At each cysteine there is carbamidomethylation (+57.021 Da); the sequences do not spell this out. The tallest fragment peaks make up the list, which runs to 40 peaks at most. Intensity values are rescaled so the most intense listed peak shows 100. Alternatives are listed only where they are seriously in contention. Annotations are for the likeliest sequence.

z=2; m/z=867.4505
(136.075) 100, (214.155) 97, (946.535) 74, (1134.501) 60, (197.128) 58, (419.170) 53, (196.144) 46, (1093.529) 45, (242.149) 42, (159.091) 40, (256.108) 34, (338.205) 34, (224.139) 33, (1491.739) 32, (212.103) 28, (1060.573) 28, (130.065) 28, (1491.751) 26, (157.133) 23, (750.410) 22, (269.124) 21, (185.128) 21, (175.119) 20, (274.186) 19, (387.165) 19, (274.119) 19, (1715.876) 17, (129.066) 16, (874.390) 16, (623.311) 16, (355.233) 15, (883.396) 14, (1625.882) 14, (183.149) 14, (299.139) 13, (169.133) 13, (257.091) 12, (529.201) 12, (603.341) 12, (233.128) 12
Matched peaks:
m/z 623.311: y6
m/z 883.396: y8 +ME
m/z 1093.529: y10 +PI
m/z 242.149: b2 +QI
m/z 355.233: b3 +L
m/z 224.139: b2-H2O
m/z 338.205: b3-NH3
m/z 214.155: a2
Proposed sequence: QILATNPIMESFGNAK (90%)
Modifications: none
Elemental formula: C76H124N20O24S
Theoretical neutral mass: 1732.8818 Da
Bond coverage: 5 of 15
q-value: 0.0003
Protein: Myosin 2 (DASC09_027530, A0AAV5QMN5)
Protein positions: 214-229

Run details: The protease used was trypsin. Spectra from Q Exactive. Multiply charged fragments may be listed at their singly charged m/z, since the data were charge-deconvoluted.